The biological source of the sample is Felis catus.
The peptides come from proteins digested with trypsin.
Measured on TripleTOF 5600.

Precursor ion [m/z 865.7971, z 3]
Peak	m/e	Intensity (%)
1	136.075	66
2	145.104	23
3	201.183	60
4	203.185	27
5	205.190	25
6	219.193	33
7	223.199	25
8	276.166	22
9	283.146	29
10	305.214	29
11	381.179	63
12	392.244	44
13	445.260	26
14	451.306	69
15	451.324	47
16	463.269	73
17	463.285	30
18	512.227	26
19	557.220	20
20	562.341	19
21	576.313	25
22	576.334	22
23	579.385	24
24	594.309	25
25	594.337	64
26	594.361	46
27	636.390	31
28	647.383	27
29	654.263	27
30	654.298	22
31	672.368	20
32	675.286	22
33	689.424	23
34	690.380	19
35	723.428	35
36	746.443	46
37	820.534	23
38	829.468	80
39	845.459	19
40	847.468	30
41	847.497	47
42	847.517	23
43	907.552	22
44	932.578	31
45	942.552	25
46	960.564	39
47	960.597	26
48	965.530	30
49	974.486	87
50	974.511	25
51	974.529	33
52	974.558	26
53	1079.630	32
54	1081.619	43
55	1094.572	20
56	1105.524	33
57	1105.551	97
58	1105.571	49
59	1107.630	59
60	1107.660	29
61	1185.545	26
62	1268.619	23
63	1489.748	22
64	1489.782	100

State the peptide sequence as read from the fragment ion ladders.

Precursor (3+) at m/z 865.7971: neutral mass 2594.369 Da.

From a start of water plus a proton (19.018), the y ions read from the C-terminal end:
y1 451.324: +432.306 = K(+304.21)
y2 579.385: +128.061 = Q
y4 820.534: +241.149 = a mass that would fit L/I + Q
y5 907.552: +87.018 = S
y7 1081.619: +174.067 = a gap consistent with S + S
What is left from the last y ion to MH+: 1513.76 = an unresolved gap

b ions in order from the N-terminus, measured from a proton (1.007):
b1 392.244: +391.237 = S with the terminal +304.21
b3 594.337: +202.093 = a mass that would fit A + M, or T + T
b? 845.459: +251.122 = an unresolved gap
b? 974.511: +129.052 = E
b? 1105.551: +131.040 = M
b? 1268.619: +163.068 = Y

The complement of y 1081.619 lies 246.15 from b 1268.619: a mass that would fit F + V

The steps fix (+304.21)-S{202.093}{251.122}EMY{246.15}{174.067}S{241.149}QK(+304.21), where a mass stands for residues that they leave open.

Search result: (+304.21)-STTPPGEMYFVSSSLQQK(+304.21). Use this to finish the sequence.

202.093: TT, 202.095 by calculation
251.122: PPG, 251.127 by calculation
246.15: FV, 246.137 by calculation
174.067: SS, 174.064 by calculation
241.149: LQ, 241.143 by calculation
The peptide's calculated mass is 2594.351 Da.

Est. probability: 90%
Annotation: Y immonium 136.075, tag ion 305.214, PPGE internal 381.179, b1 392.244, y1 451.324, y2-NH3 562.341, b3-H2O 576.334, y2 579.385, b3 594.337, PPGEMY internal 675.286, y3-H2O 689.424, y4 820.534, b6 845.459, y5 907.552, b7 974.511, y7 1081.619, b8 1105.551, b9 1268.619